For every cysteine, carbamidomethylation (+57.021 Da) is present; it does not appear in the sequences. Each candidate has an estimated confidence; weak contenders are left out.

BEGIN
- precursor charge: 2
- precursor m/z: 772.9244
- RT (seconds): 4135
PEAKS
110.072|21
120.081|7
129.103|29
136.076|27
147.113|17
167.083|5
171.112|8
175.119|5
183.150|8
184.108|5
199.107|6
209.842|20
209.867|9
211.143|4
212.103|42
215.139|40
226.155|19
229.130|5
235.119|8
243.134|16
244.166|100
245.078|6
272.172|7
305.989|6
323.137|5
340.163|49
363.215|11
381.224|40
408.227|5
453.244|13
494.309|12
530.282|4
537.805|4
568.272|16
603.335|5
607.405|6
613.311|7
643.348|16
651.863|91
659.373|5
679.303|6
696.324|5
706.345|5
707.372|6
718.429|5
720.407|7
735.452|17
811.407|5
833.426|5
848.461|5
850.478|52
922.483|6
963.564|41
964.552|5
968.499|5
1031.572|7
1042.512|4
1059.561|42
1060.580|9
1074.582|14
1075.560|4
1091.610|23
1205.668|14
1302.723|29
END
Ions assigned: 147.113 y(1) +K, 244.166 y(2) +P, 381.224 y(3) +H, 494.309 y(4) +L, 735.452 y(6) +QL, 850.478 y(7) +D, 963.564 y(8) +L, 1205.668 y(10) +NQ, 603.335 y(10)(2+), 1302.723 y(11) +P, 651.863 y(11)(2+), 243.134 b(2) +IE, 129.103 y(1)-H2O, 226.155 y(2)-H2O, 363.215 y(3)-H2O, 718.429 y(6)-NH3, 537.805 y(9)-NH3(2+), 643.348 y(11)-NH3(2+), 707.372 y(12)-H2O(2+), 215.139 a(2), 184.108 internal PN-CO, 212.103 internal PN, 235.119 internal HP, 340.163 internal PNQ, 453.244 internal PNQL, 568.272 internal PNQLD, 110.072 imm H
Peptide call: IEPNQLDQLLHPK 0.99
Modifications: none; Monoisotopic mass: 1543.8358 Da; Mass error: -1.0 ppm; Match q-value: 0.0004; Protein match: Pyruvate, phosphate dikinase (ppdK, Q181Z4); Residues: 368-380

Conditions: This sample is of Clostridioides difficile 630 origin. The sample: strain: 630; material: spores; extract: total spore proteins, urea 8 M. The proteins had been digested by trypsin. Acquisition: HCD on Q Exactive HF.